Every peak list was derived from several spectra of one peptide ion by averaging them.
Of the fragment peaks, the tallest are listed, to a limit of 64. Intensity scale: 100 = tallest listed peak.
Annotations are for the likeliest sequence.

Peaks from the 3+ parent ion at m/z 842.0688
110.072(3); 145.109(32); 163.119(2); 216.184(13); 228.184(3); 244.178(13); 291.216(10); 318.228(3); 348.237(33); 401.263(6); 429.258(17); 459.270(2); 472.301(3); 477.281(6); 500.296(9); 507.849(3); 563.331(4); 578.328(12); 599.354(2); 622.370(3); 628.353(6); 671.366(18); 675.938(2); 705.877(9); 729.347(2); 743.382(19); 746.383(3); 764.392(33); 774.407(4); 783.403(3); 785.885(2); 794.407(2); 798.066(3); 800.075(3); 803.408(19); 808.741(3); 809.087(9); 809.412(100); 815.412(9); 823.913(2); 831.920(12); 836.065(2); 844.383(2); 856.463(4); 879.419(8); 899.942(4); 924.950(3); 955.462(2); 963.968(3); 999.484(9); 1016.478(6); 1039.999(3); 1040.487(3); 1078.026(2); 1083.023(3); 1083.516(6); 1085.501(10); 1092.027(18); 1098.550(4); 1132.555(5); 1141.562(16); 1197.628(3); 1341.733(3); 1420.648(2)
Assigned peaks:
110.072: Imm-H
145.109: cleaved tag
216.184: a1
244.178: b1
291.216: y1
348.237: y2
401.263: a3
429.258: b3
459.270: y3-18
472.301: a4
477.281: y3
500.296: b4
563.331: b9^2
578.328: y4
628.353: b5
671.366: b11^2
705.877: b12-98^2
729.347: y12-98^2
743.382: b6
746.383: y6-18
764.392: y6
774.407: b13-98^2
785.885: y13-98^2
809.412: parent-98^3
831.920: b14-98^2
836.065: parent-18^3
856.463: b7
879.419: y7
899.942: y15-98^2
924.950: b16-98^2
963.968: y16-98^2
1016.478: y8
1039.999: b18-98^2
1040.487: b18-98^2 isotope
1085.501: y9-98
1092.027: y19-98^2
1341.733: b11
Top candidate: [+144.1021]-VGQAQDILRTDS[+79.9663]HDGETEGK[+144.1021]
Certainty: 99%
Monoisotopic mass: 2523.1846 Da; Explained intensity: 78%; Cleavages seen: 15 of 19; Protein's organism: Mus musculus; Residues whose order the peaks leave open: G2-Q3, L8-R9, T10-D11, G15-E16

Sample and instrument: Species sampled: Mus musculus. Fragmentation mode: HCD.